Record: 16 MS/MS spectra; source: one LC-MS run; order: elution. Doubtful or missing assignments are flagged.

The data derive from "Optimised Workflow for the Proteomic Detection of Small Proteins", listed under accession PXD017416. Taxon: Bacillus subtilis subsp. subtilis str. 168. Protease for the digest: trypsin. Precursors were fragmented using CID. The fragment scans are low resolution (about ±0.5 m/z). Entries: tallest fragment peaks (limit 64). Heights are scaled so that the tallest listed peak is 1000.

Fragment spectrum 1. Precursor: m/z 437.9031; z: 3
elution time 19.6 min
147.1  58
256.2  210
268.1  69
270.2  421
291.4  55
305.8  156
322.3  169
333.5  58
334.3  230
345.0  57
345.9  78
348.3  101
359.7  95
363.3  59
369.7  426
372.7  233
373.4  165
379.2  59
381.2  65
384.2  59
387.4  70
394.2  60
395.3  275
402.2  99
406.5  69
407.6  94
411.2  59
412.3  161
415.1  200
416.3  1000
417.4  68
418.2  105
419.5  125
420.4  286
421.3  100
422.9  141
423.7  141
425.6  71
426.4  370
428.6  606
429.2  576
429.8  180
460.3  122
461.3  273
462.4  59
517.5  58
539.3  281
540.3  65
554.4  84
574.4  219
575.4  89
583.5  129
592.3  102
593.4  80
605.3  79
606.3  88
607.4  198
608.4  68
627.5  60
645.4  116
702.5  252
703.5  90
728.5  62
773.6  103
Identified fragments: 147.1 [y1 +K] | 348.3 [y4 +SGG] | 461.3 [y5 +I] | 574.4 [y6 +I] | 645.4 [y7 +A] | 702.5 [y8 +G] | 773.6 [y9 +A] | 387.4 [y9²⁺] | 345.0 [b2 +[Carbamidomethyl]-RM] | 402.2 [b3 +G] | 539.3 [b4 +H] | 270.2 [b4²⁺] | 305.8 [b5²⁺ +A] | 334.3 [b6²⁺ +G] | 369.7 [b7²⁺ +A] | 426.4 [b8²⁺ +I] | 583.5 [b12²⁺] | 384.2 [b3-H2O] | 592.3 [b5-H2O] | 462.4 [y5 iso1] | 540.3 [b4 iso1] | 575.4 [y6 iso1] | 703.5 [y8 iso1]
Best hit: [Carbamidomethyl]-RMGHAGAIISGGK
Confidence: fair

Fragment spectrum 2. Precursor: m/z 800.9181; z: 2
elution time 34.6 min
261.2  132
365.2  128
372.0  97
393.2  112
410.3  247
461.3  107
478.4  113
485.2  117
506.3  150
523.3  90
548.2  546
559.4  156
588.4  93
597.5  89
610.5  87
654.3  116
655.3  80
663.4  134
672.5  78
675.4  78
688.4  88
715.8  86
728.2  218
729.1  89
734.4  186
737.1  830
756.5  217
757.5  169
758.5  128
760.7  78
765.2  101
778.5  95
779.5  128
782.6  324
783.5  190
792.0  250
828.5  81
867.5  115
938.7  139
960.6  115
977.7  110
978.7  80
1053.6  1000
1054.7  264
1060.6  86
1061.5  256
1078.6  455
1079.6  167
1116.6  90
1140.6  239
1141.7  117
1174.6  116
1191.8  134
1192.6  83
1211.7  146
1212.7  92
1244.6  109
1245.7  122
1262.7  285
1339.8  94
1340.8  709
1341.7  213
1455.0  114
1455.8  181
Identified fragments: 261.2 [y2 +NK] | 461.3 [y4 +AE] | 548.2 [y5 +S] | 663.4 [y6 +D] | 734.4 [y7 +A] | 1078.6 [y10 +TSR] | 1262.7 [y12 +AL] | 688.4 [y13²⁺ +I] | 737.1 [y14²⁺ +P] | 410.3 [b4] | 523.3 [b5 +L] | 867.5 [b8 +TSR] | 938.7 [b9 +A] | 1053.6 [b10 +D] | 1140.6 [b11 +S] | 1211.7 [b12 +A] | 1340.8 [b13 +E] | 1060.6 [y10-H2O] | 1061.5 [y10-NH3] | 1174.6 [y11-NH3] | 1455.8 [y14-NH3] | 792.0 [precursor-H2O²⁺] | 1054.7 [b10 iso1] | 1079.6 [y10 iso1] | 1141.7 [b11 iso1] | 1212.7 [b12 iso1] | 1341.7 [b13 iso1]
Best hit: [Carbamidomethyl]-APIALTSRADSAENK
Confidence: fair

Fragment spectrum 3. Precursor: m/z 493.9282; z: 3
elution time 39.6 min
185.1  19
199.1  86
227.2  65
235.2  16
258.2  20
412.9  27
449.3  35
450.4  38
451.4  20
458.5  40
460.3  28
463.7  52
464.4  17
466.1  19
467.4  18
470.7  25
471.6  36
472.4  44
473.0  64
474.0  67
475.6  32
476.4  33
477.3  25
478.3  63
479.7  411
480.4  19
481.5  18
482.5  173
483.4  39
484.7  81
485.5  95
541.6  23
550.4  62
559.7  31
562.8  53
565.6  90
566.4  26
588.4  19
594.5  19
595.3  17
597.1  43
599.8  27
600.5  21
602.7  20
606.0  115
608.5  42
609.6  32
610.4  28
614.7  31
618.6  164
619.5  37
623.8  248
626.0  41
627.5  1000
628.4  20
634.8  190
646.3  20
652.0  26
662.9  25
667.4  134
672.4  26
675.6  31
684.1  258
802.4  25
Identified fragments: 476.4 [y4] | 562.8 [y9²⁺] | 627.5 [y10²⁺ +E] | 684.1 [y11²⁺ +L] | 227.2 [b2 +LL] | 485.5 [b4 +EE] | 667.4 [b11²⁺] | 199.1 [a2]
Best hit: LLEEK[Carbamyl]YGKEEAK
Confidence: tentative
Other candidates: LLEEKYGK[Carbamyl]EEAK (speculative)
These differ only in where the modification sits.

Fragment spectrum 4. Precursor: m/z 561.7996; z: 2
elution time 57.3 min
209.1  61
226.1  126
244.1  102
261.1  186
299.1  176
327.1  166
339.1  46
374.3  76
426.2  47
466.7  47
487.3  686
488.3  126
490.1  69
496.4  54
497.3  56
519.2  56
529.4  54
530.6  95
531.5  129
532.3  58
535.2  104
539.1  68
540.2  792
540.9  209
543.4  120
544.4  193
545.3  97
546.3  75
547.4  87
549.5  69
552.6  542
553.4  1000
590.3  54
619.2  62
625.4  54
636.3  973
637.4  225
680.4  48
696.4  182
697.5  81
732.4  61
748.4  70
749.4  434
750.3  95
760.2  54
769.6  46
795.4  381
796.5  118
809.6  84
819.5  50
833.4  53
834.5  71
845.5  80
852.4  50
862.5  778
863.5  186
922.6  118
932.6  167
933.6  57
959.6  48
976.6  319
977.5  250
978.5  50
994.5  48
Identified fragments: 261.1 [y2 +NK] | 374.3 [y3 +L] | 487.3 [y4 +I] | 852.4 [y7 +YSD] | 636.3 [b5] | 749.4 [b6 +I] | 862.5 [b7 +L] | 976.6 [b8 +N] | 619.2 [b5-NH3] | 732.4 [b6-NH3] | 845.5 [b7-NH3] | 959.6 [b8-NH3] | 244.1 [y2-NH3 or y4²⁺] | 552.6 [precursor-H2O²⁺] | 488.3 [y4 iso1] | 637.4 [b5 iso1] | 750.3 [b6 iso1] | 863.5 [b7 iso1] | 977.5 [b8 iso1]
Best hit: [Carbamyl]-ARYSDILNK
Confidence: fair

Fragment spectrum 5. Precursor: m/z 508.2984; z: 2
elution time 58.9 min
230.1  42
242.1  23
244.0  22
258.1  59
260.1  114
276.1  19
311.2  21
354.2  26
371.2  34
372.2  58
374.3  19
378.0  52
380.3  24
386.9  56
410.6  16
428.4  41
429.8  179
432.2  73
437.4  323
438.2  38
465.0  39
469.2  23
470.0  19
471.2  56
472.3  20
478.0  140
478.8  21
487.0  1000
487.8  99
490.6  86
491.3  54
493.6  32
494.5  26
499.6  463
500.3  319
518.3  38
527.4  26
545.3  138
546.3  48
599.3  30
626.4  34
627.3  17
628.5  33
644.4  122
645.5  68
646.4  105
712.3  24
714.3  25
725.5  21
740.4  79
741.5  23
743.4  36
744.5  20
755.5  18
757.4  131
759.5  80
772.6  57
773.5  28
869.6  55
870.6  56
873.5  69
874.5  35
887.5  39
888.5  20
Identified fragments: 276.1 [y2 +EK] | 432.2 [y3 +R] | 545.3 [y4 +L] | 644.4 [y5 +V] | 873.5 [y7 +TQ] | 437.4 [y7²⁺] | 244.0 [b2 +[Carbamyl]-VT] | 372.2 [b3 +Q] | 471.2 [b4 +V] | 740.4 [b6 +LR] | 869.6 [b7 +E] | 258.1 [y2-H2O] | 527.4 [y4-H2O] | 626.4 [y5-H2O] | 354.2 [b3-H2O] | 499.6 [precursor-H2O²⁺] | 472.3 [b4 iso1] | 546.3 [y4 iso1] | 645.5 [y5 iso1] | 741.5 [b6 iso1] | 874.5 [y7 iso1]
Best hit: [Carbamyl]-VTQVLREK
Confidence: good
Backbone bonds with an ion: 7 of 7; Order not fixed by the main ion series: none

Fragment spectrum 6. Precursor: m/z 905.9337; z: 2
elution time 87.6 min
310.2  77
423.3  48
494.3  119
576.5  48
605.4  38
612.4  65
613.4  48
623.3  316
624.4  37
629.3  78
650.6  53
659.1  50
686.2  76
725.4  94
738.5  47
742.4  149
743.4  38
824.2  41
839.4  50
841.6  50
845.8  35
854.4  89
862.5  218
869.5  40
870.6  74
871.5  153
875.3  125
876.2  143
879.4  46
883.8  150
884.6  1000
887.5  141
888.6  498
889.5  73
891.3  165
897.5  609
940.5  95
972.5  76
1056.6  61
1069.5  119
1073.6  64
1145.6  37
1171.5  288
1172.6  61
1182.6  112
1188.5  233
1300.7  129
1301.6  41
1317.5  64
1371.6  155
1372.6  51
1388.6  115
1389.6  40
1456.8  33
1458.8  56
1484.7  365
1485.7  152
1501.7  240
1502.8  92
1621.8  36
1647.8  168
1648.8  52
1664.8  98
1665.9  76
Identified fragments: 310.2 [y2 +YK] | 423.3 [y3 +L] | 494.3 [y4 +A] | 623.3 [y5 +E] | 738.5 [y6 +D] | 839.4 [y7 +T] | 940.5 [y8 +T] | 1069.5 [y9 +E] | 1182.6 [y10 +I] | 629.3 [b4] | 742.4 [b5 +I] | 871.5 [b6 +E] | 972.5 [b7 +T] | 1073.6 [b8 +T] | 1188.5 [b9 +D] | 1317.5 [b10 +E] | 1388.6 [b11 +A] | 1501.7 [b12 +L] | 1664.8 [b13 +Y] | 605.4 [y5-H2O] | 612.4 [b4-NH3] | 725.4 [b5-NH3] | 854.4 [b6-NH3] | 1056.6 [b8-NH3] | 1171.5 [b9-NH3] | 1300.7 [b10-NH3] | 1371.6 [b11-NH3] | 1484.7 [b12-NH3] | 1647.8 [b13-NH3] | 624.4 [y5 iso1] | 743.4 [b5 iso1] | 1172.6 [b9-NH3 iso1] | 1301.6 [b10-NH3 iso1] | 1372.6 [b11-NH3 iso1] | 1389.6 [b11 iso1] | 1485.7 [b12-NH3 iso1] | 1502.8 [b12 iso1] | 1648.8 [b13-NH3 iso1] | 1665.9 [b13 iso1]
Best hit: [Carbamyl]-RWNEIETTDEALYK
Confidence: fair

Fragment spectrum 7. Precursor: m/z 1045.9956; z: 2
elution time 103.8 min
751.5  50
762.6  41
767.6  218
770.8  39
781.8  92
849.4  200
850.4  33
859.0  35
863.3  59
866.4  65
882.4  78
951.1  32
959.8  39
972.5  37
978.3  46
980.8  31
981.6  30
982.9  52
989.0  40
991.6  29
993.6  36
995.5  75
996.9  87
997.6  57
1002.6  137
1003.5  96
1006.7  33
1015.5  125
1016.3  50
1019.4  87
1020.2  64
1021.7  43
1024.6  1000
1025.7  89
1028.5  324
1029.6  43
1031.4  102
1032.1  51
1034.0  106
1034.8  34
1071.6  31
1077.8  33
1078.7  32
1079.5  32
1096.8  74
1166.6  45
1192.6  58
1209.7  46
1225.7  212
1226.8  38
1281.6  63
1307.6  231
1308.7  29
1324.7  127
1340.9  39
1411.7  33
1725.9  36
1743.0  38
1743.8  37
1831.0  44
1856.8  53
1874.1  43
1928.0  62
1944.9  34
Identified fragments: 767.6 [y7] | 882.4 [y8 +D] | 1225.7 [y11 +ETI] | 1340.9 [y12 +D] | 751.5 [b6] | 866.4 [b7 +D] | 1209.7 [b10 +ETI] | 1324.7 [b11 +D] | 1411.7 [b12 +S] | 1874.1 [b16] | 1944.9 [b17 +A] | 849.4 [b7-NH3] | 1192.6 [b10-NH3] | 1307.6 [b11-NH3] | 1856.8 [b16-NH3] | 1928.0 [b17-NH3] | 850.4 [b7-NH3 iso1] | 1226.8 [y11 iso1] | 1308.7 [b11-NH3 iso1]
Best hit: [Carbamyl]-SREATYDETIDSFTTIAK
Confidence: good
Backbone bonds with an ion: 7 of 17; Order not fixed by the main ion series: S1-Y6, E8-I10, F13-I16

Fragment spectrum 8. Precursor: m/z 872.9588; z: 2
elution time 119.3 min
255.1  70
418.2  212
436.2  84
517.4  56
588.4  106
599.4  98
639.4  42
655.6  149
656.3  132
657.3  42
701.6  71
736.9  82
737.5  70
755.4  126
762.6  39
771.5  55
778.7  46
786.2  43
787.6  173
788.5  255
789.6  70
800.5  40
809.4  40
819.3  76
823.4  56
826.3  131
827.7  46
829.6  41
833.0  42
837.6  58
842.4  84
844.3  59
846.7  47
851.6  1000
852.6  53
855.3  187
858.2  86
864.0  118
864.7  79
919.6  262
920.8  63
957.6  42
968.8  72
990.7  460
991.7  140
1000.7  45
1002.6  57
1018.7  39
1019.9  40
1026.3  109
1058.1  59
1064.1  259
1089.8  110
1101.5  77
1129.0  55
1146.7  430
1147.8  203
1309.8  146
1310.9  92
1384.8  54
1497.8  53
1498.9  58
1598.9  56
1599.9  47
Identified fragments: 517.4 [y4] | 588.4 [y5 +A] | 701.6 [y6 +L] | 788.5 [y7 +S] | 919.6 [y8 +M] | 990.7 [y9 +A] | 1089.8 [y10 +V] | 1146.7 [y11 +G] | 1309.8 [y12 +Y] | 655.6 [y12²⁺] | 736.9 [y13²⁺ +Y] | 787.6 [y14²⁺ +T] | 436.2 [b4] | 599.4 [b5 +Y] | 656.3 [b6 +G] | 755.4 [b7 +V] | 826.3 [b8 +A] | 957.6 [b9 +M] | 1384.8 [b13] | 1497.8 [b14 +I] | 1598.9 [b15 +T] | 771.5 [y7-NH3] | 255.1 [b3-H2O] | 418.2 [b4-H2O] | 809.4 [b8-NH3] | 864.0 [precursor-H2O²⁺] | 657.3 [b6 iso1] | 789.6 [y7 iso1] | 920.8 [y8 iso1] | 991.7 [y9 iso1] | 1147.8 [y11 iso1] | 1310.9 [y12 iso1] | 1498.9 [b14 iso1] | 1599.9 [b15 iso1]
Best hit: [Carbamyl]-GATYYGVAMSLARITK
Confidence: fair

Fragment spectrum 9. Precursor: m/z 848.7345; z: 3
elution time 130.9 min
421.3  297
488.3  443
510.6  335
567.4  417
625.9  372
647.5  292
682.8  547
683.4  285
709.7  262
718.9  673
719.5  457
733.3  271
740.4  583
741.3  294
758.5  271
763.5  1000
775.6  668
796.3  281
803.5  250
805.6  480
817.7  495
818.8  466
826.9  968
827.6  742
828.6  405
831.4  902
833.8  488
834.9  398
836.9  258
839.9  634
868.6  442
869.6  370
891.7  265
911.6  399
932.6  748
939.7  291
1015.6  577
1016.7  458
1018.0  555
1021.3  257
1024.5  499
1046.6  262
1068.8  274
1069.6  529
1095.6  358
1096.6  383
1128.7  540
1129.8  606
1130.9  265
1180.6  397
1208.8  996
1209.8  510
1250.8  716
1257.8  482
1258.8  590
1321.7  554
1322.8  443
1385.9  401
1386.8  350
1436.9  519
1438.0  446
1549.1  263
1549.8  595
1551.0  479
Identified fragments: 510.6 [y4] | 763.5 [y7 +PGV] | 1250.8 [y11] | 625.9 [y11²⁺] | 682.8 [y12²⁺ +N] | 817.7 [y15²⁺ +LGV] | 1128.7 [y21²⁺] | 1208.8 [y22²⁺ +C[Carbamidomethyl]] | 911.6 [b8] | 1024.5 [b9 +L] | 1180.6 [b11 +GV] | 1018.0 [b19²⁺] | 891.7 [y8 or b16²⁺]
Best hit: [Carbamidomethyl]-AC[Carbamidomethyl]AMSGYLLGVNPFDQPGVEAYK
Confidence: speculative

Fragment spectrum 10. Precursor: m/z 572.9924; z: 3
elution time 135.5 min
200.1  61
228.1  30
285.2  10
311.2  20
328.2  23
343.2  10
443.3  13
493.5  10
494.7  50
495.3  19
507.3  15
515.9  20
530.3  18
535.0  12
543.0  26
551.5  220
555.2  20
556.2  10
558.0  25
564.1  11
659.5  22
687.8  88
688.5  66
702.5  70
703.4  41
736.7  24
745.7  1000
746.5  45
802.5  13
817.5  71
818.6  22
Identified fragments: 659.5 [y11²⁺] | 745.7 [y13²⁺ +DG] | 228.1 [b2 +[Carbamidomethyl]-GI] | 515.9 [b9²⁺] | 200.1 [a2] | 687.8 [y12²⁺ or y6]
Best hit: [Carbamidomethyl]-GIDGFRLDVINLISK
Confidence: speculative

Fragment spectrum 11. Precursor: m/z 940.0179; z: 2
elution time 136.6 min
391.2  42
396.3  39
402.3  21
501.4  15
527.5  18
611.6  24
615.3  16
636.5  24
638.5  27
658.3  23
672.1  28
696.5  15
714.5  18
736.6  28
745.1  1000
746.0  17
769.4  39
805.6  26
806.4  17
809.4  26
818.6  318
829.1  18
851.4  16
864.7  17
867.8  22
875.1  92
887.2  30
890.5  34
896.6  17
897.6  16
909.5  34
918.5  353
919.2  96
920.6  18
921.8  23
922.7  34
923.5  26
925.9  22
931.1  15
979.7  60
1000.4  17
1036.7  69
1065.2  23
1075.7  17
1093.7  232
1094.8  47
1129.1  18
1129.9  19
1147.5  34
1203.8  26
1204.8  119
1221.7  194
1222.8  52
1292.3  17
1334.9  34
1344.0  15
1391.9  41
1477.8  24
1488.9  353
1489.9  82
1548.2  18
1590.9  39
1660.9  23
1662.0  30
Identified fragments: 402.3 [y4] | 501.4 [y5 +V] | 638.5 [y6 +H] | 979.7 [y9 +PLM] | 1036.7 [y10 +G] | 1093.7 [y11 +G] | 1221.7 [y12 +Q] | 611.6 [y12²⁺] | 1334.9 [y13 +I] | 1391.9 [y14 +G] | 1488.9 [y15 +P] | 745.1 [y15²⁺] | 818.6 [y16²⁺ +F] | 875.1 [y17²⁺ +I] | 391.2 [b3 +[Carbamyl]-SIF] | 658.3 [b6 +PGI] | 1477.8 [b14] | 1590.9 [b15 +I] | 1662.0 [b16 +A] | 1203.8 [y12-H2O] | 1204.8 [y12-NH3] | 1094.8 [y11 iso1] | 1222.8 [y12 iso1] | 1489.9 [y15 iso1]
Best hit: [Carbamyl]-SIFPGIQGGPLMHVIAAK
Confidence: good
Backbone bonds with an ion: 14 of 17; Order not fixed by the main ion series: P10-M12, A17-K18

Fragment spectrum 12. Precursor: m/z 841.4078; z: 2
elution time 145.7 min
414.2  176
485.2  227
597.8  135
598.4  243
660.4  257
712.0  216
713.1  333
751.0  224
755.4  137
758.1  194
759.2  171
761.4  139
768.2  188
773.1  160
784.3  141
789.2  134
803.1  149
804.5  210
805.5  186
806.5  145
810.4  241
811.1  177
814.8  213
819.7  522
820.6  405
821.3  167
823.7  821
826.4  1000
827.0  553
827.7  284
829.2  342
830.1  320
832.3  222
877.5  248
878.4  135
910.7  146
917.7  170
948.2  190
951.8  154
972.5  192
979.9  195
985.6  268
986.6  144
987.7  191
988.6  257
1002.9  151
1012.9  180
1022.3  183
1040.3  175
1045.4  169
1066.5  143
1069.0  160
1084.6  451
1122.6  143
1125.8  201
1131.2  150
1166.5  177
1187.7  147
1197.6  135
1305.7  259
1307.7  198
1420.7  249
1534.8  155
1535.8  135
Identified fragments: 660.4 [y6] | 761.4 [y7 +T] | 1084.6 [y9 +C[Carbamidomethyl]Y] | 1197.6 [y10 +I] | 414.2 [b4] | 485.2 [b5 +A] | 598.4 [b6 +I] | 1022.3 [b9 +C[Carbamidomethyl]YT] | 1307.7 [b12 +GDI] | 1420.7 [b13 +L] | 1066.5 [y9-H2O] | 832.3 [precursor-H2O²⁺]
Best hit: [Carbamyl]-VAEAAIC[Carbamidomethyl]YTGDILDK
Confidence: tentative

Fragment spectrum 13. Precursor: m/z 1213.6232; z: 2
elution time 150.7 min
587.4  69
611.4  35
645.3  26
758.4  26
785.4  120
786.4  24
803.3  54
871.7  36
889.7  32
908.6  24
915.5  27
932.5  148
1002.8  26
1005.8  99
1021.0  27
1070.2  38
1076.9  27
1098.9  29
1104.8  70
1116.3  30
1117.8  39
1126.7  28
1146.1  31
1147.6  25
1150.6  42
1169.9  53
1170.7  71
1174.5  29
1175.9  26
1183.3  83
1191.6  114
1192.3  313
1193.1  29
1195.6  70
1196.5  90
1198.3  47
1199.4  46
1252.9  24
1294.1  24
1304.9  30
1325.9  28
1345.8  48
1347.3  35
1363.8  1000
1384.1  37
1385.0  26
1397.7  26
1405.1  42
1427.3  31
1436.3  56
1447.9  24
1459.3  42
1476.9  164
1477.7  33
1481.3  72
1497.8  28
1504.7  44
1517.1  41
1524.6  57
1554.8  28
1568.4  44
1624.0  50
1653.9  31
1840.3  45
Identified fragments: 908.6 [y8] | 1005.8 [y9 +P] | 1363.8 [y12 +PC[Carbamidomethyl]T] | 1476.9 [y13 +L] | 1624.0 [y14 +F] | 1070.2 [y19²⁺] | 1126.7 [y20²⁺ +L] | 587.4 [b5] | 1345.8 [y12-H2O] | 785.4 [b7-H2O] | 932.5 [b8-H2O] | 1477.7 [y13 iso1]
Best hit: [Carbamyl]-MLLGEDTFLPC[Carbamidomethyl]TPHGIVELLK
Confidence: tentative

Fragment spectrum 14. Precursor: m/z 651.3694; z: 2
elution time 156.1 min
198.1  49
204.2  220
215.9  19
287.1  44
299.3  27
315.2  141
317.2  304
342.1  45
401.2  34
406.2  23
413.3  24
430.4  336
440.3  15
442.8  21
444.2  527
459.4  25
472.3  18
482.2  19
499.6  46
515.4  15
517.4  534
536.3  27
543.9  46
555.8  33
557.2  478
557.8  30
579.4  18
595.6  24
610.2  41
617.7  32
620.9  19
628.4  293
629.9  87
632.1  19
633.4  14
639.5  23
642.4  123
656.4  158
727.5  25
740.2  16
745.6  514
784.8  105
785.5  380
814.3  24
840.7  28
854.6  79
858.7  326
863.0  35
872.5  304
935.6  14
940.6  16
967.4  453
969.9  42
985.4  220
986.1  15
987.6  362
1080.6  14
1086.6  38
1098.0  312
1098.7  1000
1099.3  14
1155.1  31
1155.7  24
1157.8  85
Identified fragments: 204.2 [y2 +GK] | 317.2 [y3 +L] | 430.4 [y4 +L] | 517.4 [y5 +S] | 745.6 [y7 +VE] | 858.7 [y8 +L] | 987.6 [y9 +E] | 1086.6 [y10 +V] | 543.9 [y10²⁺] | 1157.8 [y11 +A] | 315.2 [b3 +[Carbamyl]-TAV] | 444.2 [b4 +E] | 557.2 [b5 +L] | 656.4 [b6 +V] | 785.5 [b7 +E] | 872.5 [b8 +S] | 985.4 [b9 +L] | 1098.7 [b10 +L] | 1155.7 [b11 +G] | 299.3 [y3-H2O] | 413.3 [y4-NH3] | 727.5 [y7-H2O] | 840.7 [y8-H2O] | 198.1 [b2-H2O] | 854.6 [b8-H2O] | 1080.6 [b10-H2O] | 628.4 [y6-H2O or a6] | 642.4 [precursor-H2O²⁺]
Best hit: [Carbamyl]-TAVELVESLLGK
Confidence: good
Backbone bonds with an ion: 11 of 11; Order not fixed by the main ion series: none

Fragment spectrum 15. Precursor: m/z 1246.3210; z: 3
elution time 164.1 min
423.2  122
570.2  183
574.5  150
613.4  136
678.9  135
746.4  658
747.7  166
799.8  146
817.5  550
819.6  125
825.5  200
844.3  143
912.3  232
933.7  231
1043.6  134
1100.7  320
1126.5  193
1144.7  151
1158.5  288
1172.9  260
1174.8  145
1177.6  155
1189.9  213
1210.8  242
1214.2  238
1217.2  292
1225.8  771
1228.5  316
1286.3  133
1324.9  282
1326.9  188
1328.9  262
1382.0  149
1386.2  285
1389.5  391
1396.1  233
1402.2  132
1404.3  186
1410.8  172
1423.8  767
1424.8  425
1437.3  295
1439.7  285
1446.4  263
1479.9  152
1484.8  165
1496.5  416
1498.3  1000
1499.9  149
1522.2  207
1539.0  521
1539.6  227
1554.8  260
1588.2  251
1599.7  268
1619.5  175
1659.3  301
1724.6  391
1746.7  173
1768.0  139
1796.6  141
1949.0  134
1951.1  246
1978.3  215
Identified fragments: 574.5 [y5] | 746.4 [y7 +AT] | 817.5 [y8 +A] | 613.4 [b5] | 1225.8 [b10] | 1324.9 [b11 +V] | 1423.8 [b12 +V] | 1539.0 [b13 +D] | 1404.3 [b24²⁺] | 1496.5 [b26²⁺ +LA] | 1386.2 [y25²⁺ or y13] | 1424.8 [b12 iso1]
Best hit: [Carbamyl]-EILDVIIKEEVVDPEDIDMLQDLVLAATNEALK
Confidence: tentative

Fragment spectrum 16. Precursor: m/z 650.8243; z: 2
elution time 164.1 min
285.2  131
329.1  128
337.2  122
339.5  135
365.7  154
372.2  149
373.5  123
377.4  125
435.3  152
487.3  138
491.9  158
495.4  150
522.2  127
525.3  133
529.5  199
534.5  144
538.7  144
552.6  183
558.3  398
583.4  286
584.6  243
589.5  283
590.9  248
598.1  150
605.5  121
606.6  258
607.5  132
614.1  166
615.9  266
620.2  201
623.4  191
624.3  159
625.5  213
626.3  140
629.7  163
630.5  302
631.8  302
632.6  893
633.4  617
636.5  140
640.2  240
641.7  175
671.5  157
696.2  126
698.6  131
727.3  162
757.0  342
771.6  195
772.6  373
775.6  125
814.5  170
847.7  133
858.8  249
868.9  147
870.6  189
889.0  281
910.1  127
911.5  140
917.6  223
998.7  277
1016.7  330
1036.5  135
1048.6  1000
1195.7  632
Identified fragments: 529.5 [y4] | 630.5 [y5 +T] | 814.5 [y7 +AL] | 1016.7 [y9 +SD] | 285.2 [b3 +[Carbamyl]-AAV] | 372.2 [b4 +S] | 487.3 [b5 +D] | 558.3 [b6 +A] | 671.5 [b7 +L] | 772.6 [b8 +T] | 1048.6 [b10 +YL] | 1195.7 [b11 +F] | 917.6 [b9-H2O]
Best hit: [Carbamyl]-AAVSDALTYLFS
Confidence: good
Backbone bonds with an ion: 8 of 11; Order not fixed by the main ion series: A1-V3, Y9-L10